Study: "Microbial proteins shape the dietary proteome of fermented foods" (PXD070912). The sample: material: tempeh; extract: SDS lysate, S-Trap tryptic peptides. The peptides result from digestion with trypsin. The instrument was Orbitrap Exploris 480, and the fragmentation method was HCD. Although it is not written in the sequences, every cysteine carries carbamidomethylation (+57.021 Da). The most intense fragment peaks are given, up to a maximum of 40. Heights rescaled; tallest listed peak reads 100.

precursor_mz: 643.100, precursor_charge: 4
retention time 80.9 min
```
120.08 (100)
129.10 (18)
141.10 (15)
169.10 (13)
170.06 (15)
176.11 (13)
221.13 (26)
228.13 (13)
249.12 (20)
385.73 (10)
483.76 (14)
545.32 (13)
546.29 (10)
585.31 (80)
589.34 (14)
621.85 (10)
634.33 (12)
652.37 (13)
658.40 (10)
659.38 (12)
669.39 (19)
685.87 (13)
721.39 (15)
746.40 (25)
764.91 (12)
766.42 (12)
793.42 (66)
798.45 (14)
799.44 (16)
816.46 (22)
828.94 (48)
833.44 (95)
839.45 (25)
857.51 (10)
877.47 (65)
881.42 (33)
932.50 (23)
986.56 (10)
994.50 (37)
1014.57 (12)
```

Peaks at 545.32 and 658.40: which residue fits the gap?
The gap comes to 113.08. The residue that fits is leucine or isoleucine (L/I), residue mass 113.08.

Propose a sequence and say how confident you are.
1. QVKELAFPAGSAQDIENLIKNQR: 0.99

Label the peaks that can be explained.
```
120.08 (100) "F immonium"
129.10 (18) "unknown"
141.10 (15) "internal PA-28"
169.10 (13) "internal PA"
170.06 (15) "unknown"
176.11 (13) "unknown"
221.13 (26) "unknown"
228.13 (13) "b2"
249.12 (20) "unknown"
385.73 (10) "unknown"
483.76 (14) "unknown"
545.32 (13) "y4"
546.29 (10) "unknown"
585.31 (80) "y16^3"
589.34 (14) "unknown"
621.85 (10) "y10^2"
634.33 (12) "y17^3"
652.37 (13) "b6-17"
658.40 (10) "y5"
659.38 (12) "unknown"
669.39 (19) "b6"
685.87 (13) "y11^2"
721.39 (15) "y12^2"
746.40 (25) "unknown"
764.91 (12) "y13^2"
766.42 (12) "unknown"
793.42 (66) "y14^2"
798.45 (14) "b7-18"
799.44 (16) "b7-17"
816.46 (22) "b7"
828.94 (48) "y15^2"
833.44 (95) "unknown"
839.45 (25) "unknown"
857.51 (10) "unknown"
877.47 (65) "y16^2"
881.42 (33) "unknown"
932.50 (23) "unknown"
986.56 (10) "unknown"
994.50 (37) "unknown"
1014.57 (12) "y8"
```
Likely co-fragmented peptide: FTFAGKDNIVSSLDNVAK/3 at m/z 642.67, with b2 249.12, y5 546.29, y7 746.40, y8 833.44, b8 881.42, y9 932.50, b9 994.50